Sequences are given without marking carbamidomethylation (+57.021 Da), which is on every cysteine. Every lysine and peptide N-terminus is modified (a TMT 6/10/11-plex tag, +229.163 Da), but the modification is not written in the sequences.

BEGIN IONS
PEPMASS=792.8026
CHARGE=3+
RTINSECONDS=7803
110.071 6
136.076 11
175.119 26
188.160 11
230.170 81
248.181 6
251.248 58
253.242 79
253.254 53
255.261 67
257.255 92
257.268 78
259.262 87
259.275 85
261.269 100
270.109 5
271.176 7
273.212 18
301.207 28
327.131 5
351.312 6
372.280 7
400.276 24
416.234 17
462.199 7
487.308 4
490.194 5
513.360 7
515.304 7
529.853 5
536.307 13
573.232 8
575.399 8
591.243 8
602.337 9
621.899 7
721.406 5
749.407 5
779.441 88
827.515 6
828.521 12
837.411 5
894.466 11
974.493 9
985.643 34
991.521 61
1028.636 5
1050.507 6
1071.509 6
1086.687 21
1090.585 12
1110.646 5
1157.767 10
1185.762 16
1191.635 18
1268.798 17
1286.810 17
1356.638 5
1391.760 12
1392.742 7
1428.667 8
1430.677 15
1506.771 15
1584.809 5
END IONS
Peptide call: AVLKDTVTVPDGGYTIIR, 0.99
Calculated monoisotopic mass: 2375.3830 Da | Share of listed intensity explained: 39% | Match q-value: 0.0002
Peak assignments: 779.441 y7; 230.170 cleaved tag; 991.521 y9; 985.643 b5; 301.207 b1; 175.119 y1; 400.276 b2; 1086.687 b6; 1191.635 y11; 273.212 a1; 1286.810 b8; 1268.798 b8-H2O; 1185.762 b7; 1506.771 y14; 1090.585 y10; 1391.760 y13; 136.076 Imm-Y; 894.466 y8; 1157.767 a7; 974.493 y9-NH3; 591.243 internal PDGGYT; 513.360 b3; 372.280 a2; 271.176 y2-NH3; 327.131 internal PDGG; 270.109 internal PDG; 490.194 internal PDGGY

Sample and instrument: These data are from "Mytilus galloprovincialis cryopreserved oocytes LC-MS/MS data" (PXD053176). Biological source: Mytilus galloprovincialis. Protease for the digest: trypsin. The instrument in this experiment was LTQ Orbitrap Elite.